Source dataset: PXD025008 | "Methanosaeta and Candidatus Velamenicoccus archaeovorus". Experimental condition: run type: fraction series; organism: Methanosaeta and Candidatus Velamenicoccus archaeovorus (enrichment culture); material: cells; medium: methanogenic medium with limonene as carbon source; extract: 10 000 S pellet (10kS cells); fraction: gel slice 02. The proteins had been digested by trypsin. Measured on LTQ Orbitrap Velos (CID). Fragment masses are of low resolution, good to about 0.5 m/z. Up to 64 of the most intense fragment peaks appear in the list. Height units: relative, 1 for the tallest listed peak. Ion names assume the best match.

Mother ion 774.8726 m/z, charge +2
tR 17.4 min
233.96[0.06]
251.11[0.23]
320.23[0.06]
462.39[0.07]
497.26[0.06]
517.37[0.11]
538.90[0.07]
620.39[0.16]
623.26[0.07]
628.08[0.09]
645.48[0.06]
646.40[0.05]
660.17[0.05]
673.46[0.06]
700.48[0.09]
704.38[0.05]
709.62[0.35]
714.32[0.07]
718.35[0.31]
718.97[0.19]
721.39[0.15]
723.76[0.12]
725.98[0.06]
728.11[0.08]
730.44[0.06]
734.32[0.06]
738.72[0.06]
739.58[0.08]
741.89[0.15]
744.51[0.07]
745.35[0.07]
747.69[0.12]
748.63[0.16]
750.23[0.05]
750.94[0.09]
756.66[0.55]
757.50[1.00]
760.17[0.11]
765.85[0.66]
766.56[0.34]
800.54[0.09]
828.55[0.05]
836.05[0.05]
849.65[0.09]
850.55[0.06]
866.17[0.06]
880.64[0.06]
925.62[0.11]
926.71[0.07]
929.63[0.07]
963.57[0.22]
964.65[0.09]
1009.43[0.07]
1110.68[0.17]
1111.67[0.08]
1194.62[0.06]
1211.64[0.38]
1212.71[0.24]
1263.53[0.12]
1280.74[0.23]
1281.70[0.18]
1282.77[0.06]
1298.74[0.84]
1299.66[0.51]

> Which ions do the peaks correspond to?
y(4) = 462.39, y(6) +GT = 620.39, y(7) +T = 721.39, y(8) +Q = 849.65, y(9) +N = 963.57, y(10) +F = 1110.68, y(11) +T = 1211.64, y(12) +S = 1298.74, y(13)++ +H = 718.35, b(2) +IH = 251.11, b(6) = 700.48, b(7) +Q = 828.55, b(8) +T = 929.63, y(7)-NH3 = 704.38, y(11)-NH3 = 1194.62, y(12)-H2O = 1280.74, y(13)-H2O++ = 709.62, b(3)-H2O = 320.23, precursor-H2O++ = 765.85, y(8) 13C = 850.55, y(9) 13C = 964.65, y(10) 13C = 1111.67, y(11) 13C = 1212.71, y(12) 13C = 1299.66

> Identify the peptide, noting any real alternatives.
IHSTFNQTGTETGR (99%)

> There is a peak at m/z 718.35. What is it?
It is y(13)++ at m/z 718.35: the last 13 residues (HSTFNQTGTETGR), charge 2+.